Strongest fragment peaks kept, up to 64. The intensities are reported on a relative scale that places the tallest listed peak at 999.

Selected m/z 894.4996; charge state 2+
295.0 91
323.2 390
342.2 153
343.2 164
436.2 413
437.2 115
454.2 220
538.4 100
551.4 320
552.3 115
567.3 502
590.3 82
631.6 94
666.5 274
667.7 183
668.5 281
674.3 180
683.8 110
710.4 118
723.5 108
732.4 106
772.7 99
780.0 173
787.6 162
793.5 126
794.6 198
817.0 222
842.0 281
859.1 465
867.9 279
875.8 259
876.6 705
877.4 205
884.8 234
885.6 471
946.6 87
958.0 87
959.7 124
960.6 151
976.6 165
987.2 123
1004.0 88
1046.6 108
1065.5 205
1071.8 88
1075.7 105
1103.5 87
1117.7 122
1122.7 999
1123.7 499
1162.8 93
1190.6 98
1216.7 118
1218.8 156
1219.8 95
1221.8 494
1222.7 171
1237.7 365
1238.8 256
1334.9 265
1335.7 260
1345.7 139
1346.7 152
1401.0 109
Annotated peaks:
- 323.2: b3-H2O
- 436.2: b4-H2O
- 454.2: b4
- 551.4: y4
- 552.3: y4 iso1
- 567.3: b5
- 666.5: y5 or b6
- 723.5: b7
- 794.6: y6
- 885.6: parent-H2O 2+
- 976.6: b10-H2O
- 1065.5: y9
- 1122.7: y10
- 1123.7: y10 iso1
- 1221.8: y11
- 1222.7: y11 iso1
- 1237.7: b12
- 1238.8: b12 iso1
- 1334.9: y12
Candidate: [Formyl]-QPSILVGGTLKDYQIK, probability 0.90
Modified residues: formylation on the N-terminus | Molecular formula: C81H134N20O25 | Theoretical neutral mass: 1786.9829 Da | Precursor mass error: +1.0 ppm | Backbone bonds with an ion: 6 of 15 | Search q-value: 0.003 | From protein: Transcription regulatory protein SNF2 (SNF2, P22082) | Protein positions: 758-773

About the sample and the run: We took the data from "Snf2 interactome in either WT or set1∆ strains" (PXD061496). The sample was obtained from Saccharomyces cerevisiae. Sample details: material: Snf2-GFP affinity purification; extract: GFP nanobody pull-down, in-gel trypsin digest. Proteins were subjected to digestion with trypsin. Acquisition instrument: Orbitrap Fusion. Fragments were measured at unit resolution, so match them within 0.5 m/z.